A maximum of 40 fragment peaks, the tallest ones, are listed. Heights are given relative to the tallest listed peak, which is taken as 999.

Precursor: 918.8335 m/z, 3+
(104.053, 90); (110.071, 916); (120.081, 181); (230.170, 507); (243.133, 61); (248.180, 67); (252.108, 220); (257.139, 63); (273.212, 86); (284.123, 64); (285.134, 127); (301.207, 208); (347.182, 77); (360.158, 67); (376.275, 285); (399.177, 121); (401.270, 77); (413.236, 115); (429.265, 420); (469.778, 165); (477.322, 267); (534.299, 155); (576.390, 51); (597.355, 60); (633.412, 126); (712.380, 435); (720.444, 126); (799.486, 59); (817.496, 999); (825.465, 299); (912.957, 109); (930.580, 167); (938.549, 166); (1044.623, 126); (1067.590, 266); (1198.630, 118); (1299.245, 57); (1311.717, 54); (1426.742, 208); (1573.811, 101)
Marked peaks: y1 at 376.275, y2 at 477.322, y3 at 576.390, y4 at 633.412, y5 at 720.444, y6 at 817.496, y7 at 930.580, y8 at 1044.623, b1 at 301.207, b2 at 429.265, b4 at 597.355, b5 at 712.380, b6 at 825.465, b7 at 938.549, b8 at 1067.590, b9 at 1198.630, b10 at 1311.717, b11 at 1426.742, b12 at 1573.811, b14++ at 912.957, y6-H2O at 799.486, a1 at 273.212, a2 at 401.270, internal LE at 243.133, internal HN at 252.108, internal FH-CO at 257.139, internal PAD at 284.123, internal FH at 285.134, internal MLD at 360.158, internal FHN at 399.177, internal ADLL at 413.236, immonium M at 104.053, immonium H at 110.071, immonium F at 120.081, tag ion at 230.170
ID: (tmt)-AQPADLLEMLDFHNLPSGVTK(tmt) (prob. 99%)
Modified residues: a TMT 6/10/11-plex tag on the N-terminus and a TMT 6/10/11-plex tag on K21
Chemical formula: C118[13C]8H202N28[15N]2O36S
Explained intensity: 93%
Bond coverage: 19 of 20
Taxon: Mus musculus
Neutral mass: 2753.479 Da
Residues whose order the peaks leave open: P3-A4

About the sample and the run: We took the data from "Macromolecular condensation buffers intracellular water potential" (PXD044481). In terms of species, the sample is from Mus musculus. Digestion enzyme: trypsin. The mass spectrometer used was Q Exactive, with HCD as the fragmentation method.